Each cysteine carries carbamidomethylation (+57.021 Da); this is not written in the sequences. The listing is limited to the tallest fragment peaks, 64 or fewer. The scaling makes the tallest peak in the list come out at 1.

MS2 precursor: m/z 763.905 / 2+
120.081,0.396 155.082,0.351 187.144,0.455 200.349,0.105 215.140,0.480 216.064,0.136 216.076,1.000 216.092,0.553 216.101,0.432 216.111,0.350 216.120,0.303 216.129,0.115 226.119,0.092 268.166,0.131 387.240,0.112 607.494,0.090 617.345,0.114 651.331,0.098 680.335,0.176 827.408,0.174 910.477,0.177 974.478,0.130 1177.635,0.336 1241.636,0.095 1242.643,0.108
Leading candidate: TLAPGLFFSLM[Oxidation]ASR (probable)
Modified residues: oxidation on M11; Calculated monoisotopic mass: 1525.7963 Da; Explained intensity: 42%; Cleavages seen: 5 of 13; Precursor neutral mass: 1525.795 Da; Order not shown by the fragments: T1-L2, P4-L6, S9-R14
Interpreted peaks:
y6 680.335
y7 827.408
y8 974.478
y11 1241.636
b2 215.140
y8-CH4SO 910.477
y11-CH4SO 1177.635
b3-H2O 268.166
a2 187.144
internal-APG 226.119
imm. F 120.081
y11 isotope 1242.643

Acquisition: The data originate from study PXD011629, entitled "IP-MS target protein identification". The sample: material: SDS-PAGE gel band of immunoprecipitate; treatment: immunoprecipitation with monoclonal antibody; extract: antibody pull-down, in-gel digest. Proteins were subjected to digestion with trypsin. The spectra were recorded with HCD fragmentation.